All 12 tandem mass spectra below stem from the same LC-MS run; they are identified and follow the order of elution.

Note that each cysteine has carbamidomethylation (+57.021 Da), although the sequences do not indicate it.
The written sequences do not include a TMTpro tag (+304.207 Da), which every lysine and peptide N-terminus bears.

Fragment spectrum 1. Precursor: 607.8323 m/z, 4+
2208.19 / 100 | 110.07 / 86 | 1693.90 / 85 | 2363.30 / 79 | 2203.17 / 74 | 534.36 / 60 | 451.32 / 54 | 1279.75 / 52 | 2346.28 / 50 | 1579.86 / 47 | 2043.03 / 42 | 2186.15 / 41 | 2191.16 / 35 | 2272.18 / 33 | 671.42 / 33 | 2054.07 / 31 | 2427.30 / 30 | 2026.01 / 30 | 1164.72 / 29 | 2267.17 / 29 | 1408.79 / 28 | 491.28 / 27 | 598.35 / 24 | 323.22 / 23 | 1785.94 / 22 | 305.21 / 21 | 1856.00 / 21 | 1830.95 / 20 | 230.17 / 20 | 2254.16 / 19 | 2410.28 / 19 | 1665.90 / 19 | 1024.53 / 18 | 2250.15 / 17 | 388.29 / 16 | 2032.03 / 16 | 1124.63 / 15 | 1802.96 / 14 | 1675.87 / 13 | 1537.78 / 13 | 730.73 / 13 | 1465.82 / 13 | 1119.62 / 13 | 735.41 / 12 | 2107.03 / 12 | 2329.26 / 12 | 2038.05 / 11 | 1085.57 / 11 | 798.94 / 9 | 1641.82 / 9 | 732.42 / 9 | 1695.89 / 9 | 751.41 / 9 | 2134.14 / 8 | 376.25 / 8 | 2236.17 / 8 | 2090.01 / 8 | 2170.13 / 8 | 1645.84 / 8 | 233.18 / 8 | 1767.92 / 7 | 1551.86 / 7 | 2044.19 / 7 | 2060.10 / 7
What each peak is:
  451.32 y1+
  598.35 y2+
  735.41 y3+
  376.25 b1+
  491.28 b2+
  732.42 b4+
  1164.72 b5+
  1279.75 b6+
  1408.79 b7+
  1465.82 b8+
  1579.86 b9+
  1693.90 b10+
  1830.95 b11+
  534.36 y2-CH4SO+
  671.42 y3-CH4SO+
  1085.57 y7-CH4SO+
  1551.86 a9+
  1665.90 a10+
  1802.96 a11+
  110.07 imm. H
  305.21 intact tag
Best match: ADQLKDEGNNHM[+15.9949]K [near certain]

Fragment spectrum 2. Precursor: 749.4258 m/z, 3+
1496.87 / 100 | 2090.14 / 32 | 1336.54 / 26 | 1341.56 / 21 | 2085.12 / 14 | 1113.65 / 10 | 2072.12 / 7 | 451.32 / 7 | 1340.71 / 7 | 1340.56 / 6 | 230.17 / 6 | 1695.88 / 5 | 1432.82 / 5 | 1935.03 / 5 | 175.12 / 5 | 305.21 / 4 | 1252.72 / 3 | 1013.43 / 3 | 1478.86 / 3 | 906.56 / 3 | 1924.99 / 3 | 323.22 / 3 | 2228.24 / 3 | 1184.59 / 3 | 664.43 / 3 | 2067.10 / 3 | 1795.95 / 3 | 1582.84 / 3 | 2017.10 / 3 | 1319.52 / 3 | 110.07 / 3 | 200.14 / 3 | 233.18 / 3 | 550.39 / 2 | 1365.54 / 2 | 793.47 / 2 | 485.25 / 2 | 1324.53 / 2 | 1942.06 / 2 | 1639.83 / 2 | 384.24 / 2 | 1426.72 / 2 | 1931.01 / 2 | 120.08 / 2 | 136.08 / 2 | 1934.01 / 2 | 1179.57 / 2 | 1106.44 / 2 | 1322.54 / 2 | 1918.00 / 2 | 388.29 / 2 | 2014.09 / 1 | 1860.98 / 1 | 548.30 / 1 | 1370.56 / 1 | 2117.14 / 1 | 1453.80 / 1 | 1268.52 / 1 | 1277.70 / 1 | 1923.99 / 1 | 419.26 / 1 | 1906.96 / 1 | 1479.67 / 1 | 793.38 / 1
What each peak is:
  451.32 y1+
  550.39 y2+
  664.43 y3+
  793.47 y4+
  906.56 y5+
  419.26 b1+
  548.30 b2+
  793.38 b4+
  1340.71 b6+
  1453.80 b7+
  1582.84 b8+
  1795.95 b10+
  305.21 intact tag
Best match: NEMNKDLENVK [very likely]

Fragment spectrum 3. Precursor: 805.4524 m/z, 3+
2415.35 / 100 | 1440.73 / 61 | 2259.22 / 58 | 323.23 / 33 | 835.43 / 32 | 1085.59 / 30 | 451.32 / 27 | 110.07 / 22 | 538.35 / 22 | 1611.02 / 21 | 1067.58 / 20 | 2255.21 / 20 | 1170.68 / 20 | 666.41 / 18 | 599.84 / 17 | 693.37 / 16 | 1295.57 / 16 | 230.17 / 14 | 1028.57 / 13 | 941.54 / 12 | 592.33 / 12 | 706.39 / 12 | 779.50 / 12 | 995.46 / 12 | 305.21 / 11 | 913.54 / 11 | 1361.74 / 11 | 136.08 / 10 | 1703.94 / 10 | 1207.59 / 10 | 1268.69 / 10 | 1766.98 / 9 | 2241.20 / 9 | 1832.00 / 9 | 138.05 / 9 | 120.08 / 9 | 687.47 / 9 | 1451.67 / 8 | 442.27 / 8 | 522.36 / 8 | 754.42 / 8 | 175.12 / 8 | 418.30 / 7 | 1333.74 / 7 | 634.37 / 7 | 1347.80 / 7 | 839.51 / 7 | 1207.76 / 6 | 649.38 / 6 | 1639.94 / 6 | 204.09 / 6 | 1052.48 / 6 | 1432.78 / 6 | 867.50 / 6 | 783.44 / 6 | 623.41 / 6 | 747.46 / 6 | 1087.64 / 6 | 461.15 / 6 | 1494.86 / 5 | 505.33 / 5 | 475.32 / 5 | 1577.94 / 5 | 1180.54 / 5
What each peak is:
  175.12 y1+
  1207.59 y9+
  1451.67 y11+
  418.30 b1+
  1207.76 b5+
  1577.94 b8+
  538.35 b4-NH3++
  136.08 imm. Y
  305.21 intact tag
Best match: LIKEDQLEYQEELR [very likely]

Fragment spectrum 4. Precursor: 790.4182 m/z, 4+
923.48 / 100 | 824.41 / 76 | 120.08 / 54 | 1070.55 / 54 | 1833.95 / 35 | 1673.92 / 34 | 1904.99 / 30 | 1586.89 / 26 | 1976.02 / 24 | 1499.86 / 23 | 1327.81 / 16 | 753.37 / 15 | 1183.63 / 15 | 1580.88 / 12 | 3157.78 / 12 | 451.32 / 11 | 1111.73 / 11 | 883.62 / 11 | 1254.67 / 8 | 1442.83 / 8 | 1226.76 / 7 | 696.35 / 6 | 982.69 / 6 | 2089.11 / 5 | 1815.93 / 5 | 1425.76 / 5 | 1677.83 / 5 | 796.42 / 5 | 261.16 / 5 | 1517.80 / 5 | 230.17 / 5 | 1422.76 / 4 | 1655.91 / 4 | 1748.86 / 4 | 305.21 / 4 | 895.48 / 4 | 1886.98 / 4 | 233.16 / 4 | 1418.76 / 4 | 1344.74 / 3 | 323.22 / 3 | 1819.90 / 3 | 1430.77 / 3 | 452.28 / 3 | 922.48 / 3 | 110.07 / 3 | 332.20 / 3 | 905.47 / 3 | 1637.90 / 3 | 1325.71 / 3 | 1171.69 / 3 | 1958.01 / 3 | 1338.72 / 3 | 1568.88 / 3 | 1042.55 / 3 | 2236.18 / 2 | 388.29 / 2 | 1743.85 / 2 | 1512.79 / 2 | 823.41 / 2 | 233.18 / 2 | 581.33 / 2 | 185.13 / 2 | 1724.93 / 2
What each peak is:
  451.32 y1+
  883.62 y2+
  982.69 y3+
  1111.73 y4+
  1226.76 y5+
  1327.81 y6+
  1442.83 y7+
  1499.86 y8+
  1586.89 y9+
  1673.92 y10+
  1833.95 y11+
  1904.99 y12+
  1976.02 y13+
  2089.11 y14+
  2236.18 y15+
  452.28 b1+
  581.33 b2+
  696.35 b3+
  753.37 b4+
  824.41 b5+
  923.48 b6+
  1070.55 b7+
  1183.63 b8+
  1254.67 b9+
  1325.71 b10+
  1568.88 y9-H2O+
  1655.91 y10-H2O+
  1815.93 y11-H2O+
  1886.98 y12-H2O+
  1958.01 y13-H2O+
  905.47 b6-H2O+
  796.42 a5+
  895.48 a6+
  1042.55 a7+
  185.13 int LA
  233.16 int FL-CO
  261.16 int FL
  332.20 int FLA
  120.08 imm. F
  305.21 intact tag
Best match: FEDGAVFLAACSSGDTDEVKK [near certain]

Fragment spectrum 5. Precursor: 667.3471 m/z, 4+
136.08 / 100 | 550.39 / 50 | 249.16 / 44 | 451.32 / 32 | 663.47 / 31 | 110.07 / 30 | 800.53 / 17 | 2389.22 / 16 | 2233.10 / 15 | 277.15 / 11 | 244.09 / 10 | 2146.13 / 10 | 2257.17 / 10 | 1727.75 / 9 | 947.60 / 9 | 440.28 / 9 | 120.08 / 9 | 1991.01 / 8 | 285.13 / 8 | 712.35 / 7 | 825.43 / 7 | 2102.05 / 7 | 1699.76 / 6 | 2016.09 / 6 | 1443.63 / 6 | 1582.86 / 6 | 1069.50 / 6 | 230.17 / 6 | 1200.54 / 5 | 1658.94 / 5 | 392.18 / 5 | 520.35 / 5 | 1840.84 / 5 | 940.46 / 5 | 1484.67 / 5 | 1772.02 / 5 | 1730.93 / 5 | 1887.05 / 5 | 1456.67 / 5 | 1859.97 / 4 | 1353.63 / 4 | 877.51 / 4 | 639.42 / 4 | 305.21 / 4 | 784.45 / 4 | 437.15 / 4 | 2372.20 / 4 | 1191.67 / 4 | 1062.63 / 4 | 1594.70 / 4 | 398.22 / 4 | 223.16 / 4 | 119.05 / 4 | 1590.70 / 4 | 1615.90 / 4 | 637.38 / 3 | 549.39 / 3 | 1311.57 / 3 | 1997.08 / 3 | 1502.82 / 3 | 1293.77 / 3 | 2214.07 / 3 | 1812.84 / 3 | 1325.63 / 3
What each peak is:
  451.32 y1+
  550.39 y2+
  663.47 y3+
  800.53 y4+
  947.60 y5+
  1062.63 y6+
  1191.67 y7+
  1582.86 y10+
  440.28 a1+
  244.09 int DQ
  249.16 int LY-CO
  277.15 int LY
  285.13 int FH
  392.18 int DLY
  398.22 int FHI
  110.07 imm. H
  120.08 imm. F
  136.08 imm. Y
  305.21 intact tag
Best match: YLDQMEDLYEDFHIVK [near certain]

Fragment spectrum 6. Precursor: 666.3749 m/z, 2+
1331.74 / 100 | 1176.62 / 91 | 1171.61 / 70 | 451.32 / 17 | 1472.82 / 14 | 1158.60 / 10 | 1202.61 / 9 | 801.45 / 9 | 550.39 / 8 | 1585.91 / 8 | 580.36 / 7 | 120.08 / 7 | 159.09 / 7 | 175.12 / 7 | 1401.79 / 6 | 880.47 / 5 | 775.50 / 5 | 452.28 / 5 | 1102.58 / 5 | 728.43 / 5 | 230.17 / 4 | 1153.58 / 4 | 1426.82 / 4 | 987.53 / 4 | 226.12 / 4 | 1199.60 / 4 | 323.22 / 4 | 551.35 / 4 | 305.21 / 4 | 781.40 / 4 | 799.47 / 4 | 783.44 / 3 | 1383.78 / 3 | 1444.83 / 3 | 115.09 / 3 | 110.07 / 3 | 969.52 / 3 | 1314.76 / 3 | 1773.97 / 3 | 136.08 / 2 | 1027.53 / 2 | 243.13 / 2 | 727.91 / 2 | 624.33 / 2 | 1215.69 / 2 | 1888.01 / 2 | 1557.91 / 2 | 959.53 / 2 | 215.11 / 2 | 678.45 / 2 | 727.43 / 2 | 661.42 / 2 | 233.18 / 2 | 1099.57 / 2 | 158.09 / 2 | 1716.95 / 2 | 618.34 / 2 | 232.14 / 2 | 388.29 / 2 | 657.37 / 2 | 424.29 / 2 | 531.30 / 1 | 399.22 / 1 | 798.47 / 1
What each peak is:
  175.12 y1+
  232.14 y2+
  531.30 y4+
  618.34 y5+
  781.40 y6+
  880.47 y7+
  452.28 b1+
  551.35 b2+
  801.45 b4+
  987.53 b5+
  158.09 y1-NH3+
  215.11 y2-NH3+
  783.44 b4-H2O+
  969.52 b5-H2O+
  424.29 a1+
  959.53 a5+
  657.37 precursor-H2O++
  1331.74 precursor+
  120.08 imm. F
  136.08 imm. Y
  159.09 imm. W
  305.21 intact tag
Best match: FVYSWIGR [very likely]

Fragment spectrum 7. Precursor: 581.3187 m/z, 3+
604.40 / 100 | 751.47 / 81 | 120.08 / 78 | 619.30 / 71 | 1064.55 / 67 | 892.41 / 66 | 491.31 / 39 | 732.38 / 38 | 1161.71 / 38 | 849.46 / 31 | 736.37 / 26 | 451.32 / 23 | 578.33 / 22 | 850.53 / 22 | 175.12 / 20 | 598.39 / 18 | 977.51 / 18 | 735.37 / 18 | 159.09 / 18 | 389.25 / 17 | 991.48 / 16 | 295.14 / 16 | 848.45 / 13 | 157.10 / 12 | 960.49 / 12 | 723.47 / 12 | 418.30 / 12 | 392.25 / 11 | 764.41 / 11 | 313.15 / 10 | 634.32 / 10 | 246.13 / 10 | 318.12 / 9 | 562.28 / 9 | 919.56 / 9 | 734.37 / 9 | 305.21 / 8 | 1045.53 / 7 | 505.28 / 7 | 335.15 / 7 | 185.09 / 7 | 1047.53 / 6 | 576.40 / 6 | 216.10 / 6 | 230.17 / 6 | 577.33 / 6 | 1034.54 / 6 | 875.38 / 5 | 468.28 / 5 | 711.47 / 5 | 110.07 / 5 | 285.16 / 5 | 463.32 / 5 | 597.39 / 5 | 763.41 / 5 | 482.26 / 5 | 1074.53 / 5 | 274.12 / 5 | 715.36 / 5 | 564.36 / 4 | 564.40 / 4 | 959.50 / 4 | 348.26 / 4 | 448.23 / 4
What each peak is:
  175.12 y1+
  335.15 y2+
  448.23 y3+
  562.28 y4+
  619.30 y5+
  732.38 y6+
  892.41 y7+
  991.48 y8+
  392.25 b1+
  491.31 b2+
  604.40 b3+
  751.47 b4+
  850.53 b5+
  318.12 y2-NH3+
  715.36 y6-NH3+
  875.38 y7-NH3+
  463.32 a2+
  576.40 a3+
  723.47 a4+
  246.13 int CL-CO
  274.12 int CL
  285.16 int LGN
  120.08 imm. F
  305.21 intact tag
Best match: SVLFVCLGNICR [near certain]

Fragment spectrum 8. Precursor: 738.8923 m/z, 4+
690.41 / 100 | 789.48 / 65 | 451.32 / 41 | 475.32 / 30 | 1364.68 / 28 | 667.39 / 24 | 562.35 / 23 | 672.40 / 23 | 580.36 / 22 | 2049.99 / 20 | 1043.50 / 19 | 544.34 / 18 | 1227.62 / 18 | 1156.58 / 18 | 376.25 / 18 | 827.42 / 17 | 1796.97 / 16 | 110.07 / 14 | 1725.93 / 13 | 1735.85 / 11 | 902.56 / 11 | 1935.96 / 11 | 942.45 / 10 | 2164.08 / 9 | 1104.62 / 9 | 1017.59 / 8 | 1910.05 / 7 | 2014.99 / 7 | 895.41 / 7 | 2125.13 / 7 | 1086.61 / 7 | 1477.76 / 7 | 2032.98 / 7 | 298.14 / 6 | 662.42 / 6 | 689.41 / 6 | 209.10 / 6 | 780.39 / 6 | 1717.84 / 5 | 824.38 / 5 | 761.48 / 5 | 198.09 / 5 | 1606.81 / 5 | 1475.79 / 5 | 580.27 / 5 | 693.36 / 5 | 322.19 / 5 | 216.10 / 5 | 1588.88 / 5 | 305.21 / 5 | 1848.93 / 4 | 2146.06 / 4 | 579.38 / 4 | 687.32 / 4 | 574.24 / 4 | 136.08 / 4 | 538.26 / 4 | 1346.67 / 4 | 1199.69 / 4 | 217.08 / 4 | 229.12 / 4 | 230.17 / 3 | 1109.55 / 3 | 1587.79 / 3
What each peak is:
  451.32 y1+
  580.36 y2+
  667.39 y3+
  827.42 y4+
  942.45 y5+
  1043.50 y6+
  1156.58 y7+
  1227.62 y8+
  1364.68 y9+
  1477.76 y10+
  1606.81 y11+
  1735.85 y12+
  1848.93 y13+
  1935.96 y14+
  2164.08 y16+
  376.25 b1+
  475.32 b2+
  562.35 b3+
  690.41 b4+
  789.48 b5+
  902.56 b6+
  1017.59 b7+
  1104.62 b8+
  1475.79 b11+
  1588.88 b12+
  1725.93 b13+
  1796.97 b14+
  1910.05 b15+
  1346.67 y9-H2O+
  1717.84 y12-H2O+
  2032.98 y15-H2O+
  2146.06 y16-H2O+
  544.34 b3-H2O+
  672.40 b4-H2O+
  1086.61 b8-H2O+
  1199.69 b9-H2O+
  662.42 a4+
  761.48 a5+
  198.09 int SQ-H2O
  209.10 int HA
  216.10 int SQ
  217.08 int TD
  229.12 int LD
  322.19 int IHA
  110.07 imm. H
  305.21 intact tag
Best match: AVSQVLDSLEEIHALTDCSEK [near certain]

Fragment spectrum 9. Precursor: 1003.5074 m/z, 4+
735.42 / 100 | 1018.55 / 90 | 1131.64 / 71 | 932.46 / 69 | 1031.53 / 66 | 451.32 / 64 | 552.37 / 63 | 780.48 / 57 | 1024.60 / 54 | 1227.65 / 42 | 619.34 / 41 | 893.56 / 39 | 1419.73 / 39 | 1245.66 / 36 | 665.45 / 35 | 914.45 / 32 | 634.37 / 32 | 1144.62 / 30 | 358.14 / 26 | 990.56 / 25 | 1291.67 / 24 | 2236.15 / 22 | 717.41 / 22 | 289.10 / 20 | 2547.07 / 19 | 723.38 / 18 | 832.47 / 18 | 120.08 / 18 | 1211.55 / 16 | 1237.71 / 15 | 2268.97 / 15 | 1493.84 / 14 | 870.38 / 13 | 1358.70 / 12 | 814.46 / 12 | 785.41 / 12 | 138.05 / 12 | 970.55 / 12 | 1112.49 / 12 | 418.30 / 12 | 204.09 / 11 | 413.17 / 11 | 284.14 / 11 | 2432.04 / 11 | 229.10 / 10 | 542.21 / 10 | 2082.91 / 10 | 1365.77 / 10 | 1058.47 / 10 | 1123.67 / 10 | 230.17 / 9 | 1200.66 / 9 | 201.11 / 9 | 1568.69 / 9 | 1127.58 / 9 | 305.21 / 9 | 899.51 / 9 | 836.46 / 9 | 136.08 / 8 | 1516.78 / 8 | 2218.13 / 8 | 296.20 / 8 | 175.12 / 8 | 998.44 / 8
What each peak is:
  451.32 y1+
  552.37 y2+
  665.45 y3+
  780.48 y4+
  893.56 y5+
  1024.60 y6+
  1123.67 y7+
  1237.71 y8+
  1365.77 y9+
  1493.84 y10+
  418.30 b1+
  634.37 b3+
  735.42 b4+
  832.47 b5+
  1018.55 b6+
  1131.64 b7+
  1291.67 b8+
  1419.73 b9+
  1516.78 b10+
  2218.13 y17-NH3+
  717.41 b4-H2O+
  814.46 b5-H2O+
  990.56 a6+
  201.11 int PM-CO
  229.10 int PM
  284.14 int PW
  289.10 int CQ
  358.14 int PME
  413.17 int EPGE
  542.21 int PGEEE
  305.21 intact tag
Best match: LTDTPWLCQPMEPGEEESLQQNVMLDLTK [near certain]

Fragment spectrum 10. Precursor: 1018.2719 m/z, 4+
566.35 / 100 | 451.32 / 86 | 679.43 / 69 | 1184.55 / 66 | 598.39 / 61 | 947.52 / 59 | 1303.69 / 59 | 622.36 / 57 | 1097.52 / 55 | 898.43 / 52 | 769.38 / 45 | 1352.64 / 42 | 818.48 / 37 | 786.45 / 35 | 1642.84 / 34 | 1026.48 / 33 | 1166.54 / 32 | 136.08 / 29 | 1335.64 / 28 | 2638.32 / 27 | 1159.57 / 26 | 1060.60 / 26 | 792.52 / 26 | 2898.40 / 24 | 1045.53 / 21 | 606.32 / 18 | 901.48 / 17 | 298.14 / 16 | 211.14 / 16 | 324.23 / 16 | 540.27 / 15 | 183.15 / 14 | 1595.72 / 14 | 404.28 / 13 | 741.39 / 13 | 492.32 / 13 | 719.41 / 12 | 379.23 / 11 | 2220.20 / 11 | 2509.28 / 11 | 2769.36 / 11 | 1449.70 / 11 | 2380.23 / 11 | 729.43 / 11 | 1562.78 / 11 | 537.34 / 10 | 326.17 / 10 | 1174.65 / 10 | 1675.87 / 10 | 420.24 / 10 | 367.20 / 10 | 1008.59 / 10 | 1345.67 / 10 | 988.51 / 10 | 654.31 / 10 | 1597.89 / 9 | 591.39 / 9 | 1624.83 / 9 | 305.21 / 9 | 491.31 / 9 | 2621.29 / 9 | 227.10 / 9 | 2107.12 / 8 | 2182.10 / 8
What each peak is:
  451.32 y1+
  598.39 y2+
  729.43 y3+
  786.45 y4+
  901.48 y5+
  988.51 y6+
  1045.53 y7+
  1159.57 y8+
  1345.67 y10+
  1642.84 y13+
  2182.10 y18+
  420.24 b1+
  606.32 b2+
  769.38 b3+
  898.43 b4+
  1026.48 b5+
  1097.52 b6+
  1184.55 b7+
  1352.64 b9+
  1449.70 b10+
  1562.78 b11+
  1675.87 b12+
  1624.83 y13-H2O+
  1166.54 b7-H2O+
  741.39 a3+
  183.15 int PL-CO
  211.14 int PL
  227.10 int PE
  298.14 int PEA
  324.23 int PLL
  379.23 int PAPL
  492.32 int PAPLL
  537.34 int PLLVN
  540.27 int PEALE
  591.39 int PAPLLV
  136.08 imm. Y
  305.21 intact tag
Best match: DWYEQASPAPLLVNPEALEPSLSVNGSDGMFK [near certain]

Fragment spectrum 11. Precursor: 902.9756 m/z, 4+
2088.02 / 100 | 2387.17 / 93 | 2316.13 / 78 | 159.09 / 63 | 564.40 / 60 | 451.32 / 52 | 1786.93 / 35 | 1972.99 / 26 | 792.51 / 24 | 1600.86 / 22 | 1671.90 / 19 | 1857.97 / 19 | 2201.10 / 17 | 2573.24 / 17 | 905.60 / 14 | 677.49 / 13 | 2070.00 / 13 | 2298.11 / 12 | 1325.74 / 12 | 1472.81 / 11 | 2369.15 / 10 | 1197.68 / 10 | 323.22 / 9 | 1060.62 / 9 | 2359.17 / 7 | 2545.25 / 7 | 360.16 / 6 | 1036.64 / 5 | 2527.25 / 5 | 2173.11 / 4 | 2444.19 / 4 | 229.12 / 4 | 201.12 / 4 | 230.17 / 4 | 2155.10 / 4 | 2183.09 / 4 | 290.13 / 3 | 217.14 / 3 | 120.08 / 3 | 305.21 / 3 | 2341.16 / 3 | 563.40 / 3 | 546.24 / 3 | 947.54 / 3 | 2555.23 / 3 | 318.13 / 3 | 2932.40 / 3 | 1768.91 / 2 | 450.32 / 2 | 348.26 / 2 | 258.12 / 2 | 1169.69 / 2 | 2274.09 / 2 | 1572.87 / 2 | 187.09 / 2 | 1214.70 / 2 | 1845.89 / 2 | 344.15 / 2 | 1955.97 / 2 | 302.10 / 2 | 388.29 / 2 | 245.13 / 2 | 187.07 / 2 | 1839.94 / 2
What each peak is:
  451.32 y1+
  564.40 y2+
  677.49 y3+
  792.51 y4+
  905.60 y5+
  1036.64 y6+
  947.54 b6+
  1060.62 b7+
  1197.68 b8+
  1325.74 b9+
  1472.81 b10+
  1600.86 b11+
  1671.90 b12+
  1786.93 b13+
  1857.97 b14+
  1972.99 b15+
  2088.02 b16+
  2201.10 b17+
  2316.13 b18+
  2387.17 b19+
  2573.24 b20+
  2932.40 b23+
  1768.91 b13-H2O+
  1839.94 b14-H2O+
  1955.97 b15-NH3+
  2070.00 b16-H2O+
  2183.09 b17-H2O+
  2298.11 b18-H2O+
  2369.15 b19-H2O+
  2555.23 b20-H2O+
  1169.69 a8+
  1572.87 a11+
  2173.11 a17+
  2359.17 a19+
  2545.25 a20+
  187.07 int AD
  201.12 int SL
  217.14 int ML-CO
  229.12 int DI
  245.13 int ML
  258.12 int AW
  290.13 int WM-CO
  302.10 int DAD
  318.13 int WM
  344.15 int DDI
  360.16 int MLD
  546.24 int WMLD
  120.08 imm. F
  159.09 imm. W
  305.21 intact tag
Best match: LEEASLLHQFQADADDIDAWMLDILK [near certain]

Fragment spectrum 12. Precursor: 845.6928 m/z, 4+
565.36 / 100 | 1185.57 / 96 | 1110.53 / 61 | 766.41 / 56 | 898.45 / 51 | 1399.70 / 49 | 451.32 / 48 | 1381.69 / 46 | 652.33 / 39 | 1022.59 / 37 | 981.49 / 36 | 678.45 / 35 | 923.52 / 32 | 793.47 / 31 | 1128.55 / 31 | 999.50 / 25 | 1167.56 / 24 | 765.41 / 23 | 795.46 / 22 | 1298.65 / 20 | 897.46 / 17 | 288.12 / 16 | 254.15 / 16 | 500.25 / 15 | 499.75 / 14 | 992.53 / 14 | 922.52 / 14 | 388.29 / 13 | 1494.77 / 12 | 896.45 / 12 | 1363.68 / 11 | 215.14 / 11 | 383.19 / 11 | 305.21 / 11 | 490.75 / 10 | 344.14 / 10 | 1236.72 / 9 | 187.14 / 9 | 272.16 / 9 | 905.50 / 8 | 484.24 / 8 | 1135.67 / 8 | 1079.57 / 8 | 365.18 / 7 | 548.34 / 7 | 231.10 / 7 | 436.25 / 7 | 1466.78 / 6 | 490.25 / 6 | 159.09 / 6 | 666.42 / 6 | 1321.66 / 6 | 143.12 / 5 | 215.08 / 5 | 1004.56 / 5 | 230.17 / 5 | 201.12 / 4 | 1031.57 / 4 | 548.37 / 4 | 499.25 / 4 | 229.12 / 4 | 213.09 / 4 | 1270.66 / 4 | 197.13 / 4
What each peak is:
  451.32 y1+
  992.53 y6+
  1079.57 y7+
  666.42 b3+
  795.46 b4+
  1321.66 b9+
  159.09 imm. W
  305.21 intact tag
Best match: FTLEPEDQGPLDIEWLISPSDNQK [very likely] or FTLEPEDQGPLDIEWLISPSDQNK [long shot]
Probable second peptide in the scan: MTDIMTEGITIVEDINK, 3+, precursor 844.46. Ions: y2+ 565.36, b3+ 652.33, y3+ 678.45, b4+ 765.41, y4+ 793.47, b5+ 896.45, y5+ 922.52

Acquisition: Species sampled: Rattus norvegicus. Protease for the digest: trypsin. Data were collected on Q Exactive HF.